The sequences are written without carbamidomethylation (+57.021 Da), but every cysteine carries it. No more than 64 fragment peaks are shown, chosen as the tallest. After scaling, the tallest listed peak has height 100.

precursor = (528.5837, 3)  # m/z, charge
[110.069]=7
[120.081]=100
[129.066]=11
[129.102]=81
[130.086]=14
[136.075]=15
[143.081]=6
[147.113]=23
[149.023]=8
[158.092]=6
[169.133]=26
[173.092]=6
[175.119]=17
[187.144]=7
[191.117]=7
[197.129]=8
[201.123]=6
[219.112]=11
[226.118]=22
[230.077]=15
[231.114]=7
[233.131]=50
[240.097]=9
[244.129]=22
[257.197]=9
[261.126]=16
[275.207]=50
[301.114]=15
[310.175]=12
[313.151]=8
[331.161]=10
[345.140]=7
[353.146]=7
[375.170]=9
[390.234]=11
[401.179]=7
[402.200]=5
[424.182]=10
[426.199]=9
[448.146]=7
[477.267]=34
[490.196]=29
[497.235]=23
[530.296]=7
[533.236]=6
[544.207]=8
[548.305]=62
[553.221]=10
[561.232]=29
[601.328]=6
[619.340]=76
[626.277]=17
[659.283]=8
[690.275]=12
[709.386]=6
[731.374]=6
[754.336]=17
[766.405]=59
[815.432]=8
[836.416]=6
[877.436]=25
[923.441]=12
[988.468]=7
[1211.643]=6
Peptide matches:
1. M[Oxidation]INDAEQFAASDKK, firm, 99%
Modifications: oxidation on M1; Chemical formula: C66H106N18O25S; Monoisotopic mass: 1582.7297 Da; Mass error: -0.3 ppm; Measured neutral mass: 1582.729 Da
Fragment assignments:
immonium F 120.081
y1-18 129.102
y1-17 130.086
int AA 143.081
y1 147.113
int FA-28 191.117
b2-64 197.129
int FA 219.112
int ND 230.077
a2 233.131
int DK 244.129
y2-18 257.197
b2 261.126
y2 275.207
int NDA 301.114
y6^2 310.175
int SDK-18 313.151
int SDK 331.161
int AASD 345.140
b3 375.170
y3 390.234
int ASDK 402.200
b4-64 426.199
y4 477.267
b4 490.196
b5-64 497.235
y5-18 530.296
a5 533.236
b5-17 544.207
y5 548.305
b5 561.232
y6-18 601.328
y6 619.340
b6-64 626.277
b6 690.275
b7-64 754.336
y7 766.405
y8-17 877.436

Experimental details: Source organism: Schistosoma mansoni. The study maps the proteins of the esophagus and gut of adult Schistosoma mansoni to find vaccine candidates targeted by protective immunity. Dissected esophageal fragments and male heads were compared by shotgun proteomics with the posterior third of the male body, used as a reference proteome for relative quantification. The enzyme used for digestion was trypsin.